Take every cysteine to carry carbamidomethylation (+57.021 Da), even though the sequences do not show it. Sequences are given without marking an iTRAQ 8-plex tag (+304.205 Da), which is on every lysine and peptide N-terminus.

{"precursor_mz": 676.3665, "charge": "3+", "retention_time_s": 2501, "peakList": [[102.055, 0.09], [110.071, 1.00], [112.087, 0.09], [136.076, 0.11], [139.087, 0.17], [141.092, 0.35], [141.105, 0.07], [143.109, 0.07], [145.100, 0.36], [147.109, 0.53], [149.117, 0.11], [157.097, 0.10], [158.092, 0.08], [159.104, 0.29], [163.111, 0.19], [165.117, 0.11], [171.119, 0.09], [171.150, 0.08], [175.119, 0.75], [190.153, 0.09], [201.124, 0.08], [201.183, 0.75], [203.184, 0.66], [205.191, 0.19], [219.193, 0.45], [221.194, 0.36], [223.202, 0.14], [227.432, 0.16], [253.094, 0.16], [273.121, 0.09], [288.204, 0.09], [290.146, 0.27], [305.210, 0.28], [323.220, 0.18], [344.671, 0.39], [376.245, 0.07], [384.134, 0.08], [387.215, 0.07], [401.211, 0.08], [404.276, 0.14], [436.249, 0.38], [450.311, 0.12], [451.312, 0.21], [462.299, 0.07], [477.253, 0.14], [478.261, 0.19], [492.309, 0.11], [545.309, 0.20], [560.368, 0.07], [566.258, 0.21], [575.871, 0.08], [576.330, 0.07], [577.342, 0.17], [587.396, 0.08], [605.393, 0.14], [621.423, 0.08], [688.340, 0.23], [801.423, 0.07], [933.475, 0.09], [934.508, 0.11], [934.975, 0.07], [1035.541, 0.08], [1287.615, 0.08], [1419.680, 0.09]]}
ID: MHDIVKEFEDR
Certainty: firm
Modifications: only the fixed ones
Monoisotopic mass: 2026.0767 Da
Precursor mass error: +0.5 ppm
Matched intensity: 34%
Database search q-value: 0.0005
Precursor neutral mass: 2026.078 Da
What each peak is: 102.06 [imm. E] | 110.07 [imm. H] | 112.09 [imm. R-NH3] | 158.09 [y1-NH3] | 175.12 [y1] | 273.12 [y2-NH3] | 290.15 [y2] | 305.21 [tag ion] | 344.67 [b3++] | 401.21 [b4++] | 436.25 [b1] | 545.31 [a2] | 566.26 [y4] | 688.34 [b3] | 801.42 [b4]

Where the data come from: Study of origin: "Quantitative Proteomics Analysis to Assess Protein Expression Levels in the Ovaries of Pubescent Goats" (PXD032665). The biological source of the sample is Capra hircus. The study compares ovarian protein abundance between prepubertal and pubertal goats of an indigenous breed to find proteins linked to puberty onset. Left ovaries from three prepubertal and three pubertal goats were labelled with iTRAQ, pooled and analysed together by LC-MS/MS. The sample: strain: Anhui white goat; material: ovary; itraq mix: prepubertal and pubertal ovaries. The proteins had been digested by trypsin. The mass spectrometer was Q Exactive HF.